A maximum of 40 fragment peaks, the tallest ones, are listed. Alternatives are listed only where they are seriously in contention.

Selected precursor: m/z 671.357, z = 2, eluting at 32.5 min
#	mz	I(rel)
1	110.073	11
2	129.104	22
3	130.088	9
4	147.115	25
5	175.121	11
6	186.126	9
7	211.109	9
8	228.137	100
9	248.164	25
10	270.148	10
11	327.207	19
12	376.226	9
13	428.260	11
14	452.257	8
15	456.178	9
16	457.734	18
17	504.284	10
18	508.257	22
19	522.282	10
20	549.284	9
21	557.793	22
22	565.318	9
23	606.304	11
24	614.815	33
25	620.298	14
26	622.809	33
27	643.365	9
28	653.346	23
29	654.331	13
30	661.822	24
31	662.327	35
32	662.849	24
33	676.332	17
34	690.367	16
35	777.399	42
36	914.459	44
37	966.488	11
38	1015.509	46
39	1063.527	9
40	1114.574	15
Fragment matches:
* 110.073 = imm H
* 129.104 = y1-18
* 130.088 = y1-17
* 147.115 = y1
* 211.109 = b2-17
* 228.137 = b2
* 248.164 = y2
* 327.207 = b3
* 376.226 = y3
* 428.260 = b4
* 457.734 = y7(2+)
* 504.284 = y4
* 508.257 = y8(2+)
* 549.284 = y9-17(2+)
* 557.793 = y9(2+)
* 565.318 = b5
* 606.304 = y10-17(2+)
* 614.815 = y10(2+)
* 662.849 = prec-17(2+)
* 690.367 = y5
* 777.399 = y6
* 914.459 = y7
* 966.488 = b8
* 1015.509 = y8
* 1114.574 = y9
Peptide call: INVTHSWQQTK
Chance of being right: 99%
Lower-ranked matches: none
PTMs: none
Molecular formula: C59H92N18O18
Share of listed intensity explained: 71%
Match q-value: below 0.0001
Neutral mass: 1340.699 Da

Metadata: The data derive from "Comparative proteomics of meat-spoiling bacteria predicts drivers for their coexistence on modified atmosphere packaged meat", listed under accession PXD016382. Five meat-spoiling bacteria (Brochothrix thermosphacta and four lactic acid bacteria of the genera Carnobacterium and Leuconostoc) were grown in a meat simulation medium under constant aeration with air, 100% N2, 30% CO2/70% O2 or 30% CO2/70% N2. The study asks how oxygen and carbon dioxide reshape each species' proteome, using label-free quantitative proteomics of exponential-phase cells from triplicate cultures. Conditions of this sample: material: bacterial cells; medium: meat simulation medium; time: exponential growth phase. The proteins were cleaved with trypsin. The peptide ions were fragmented by HCD; the mass spectrometer was Q Exactive HF-X.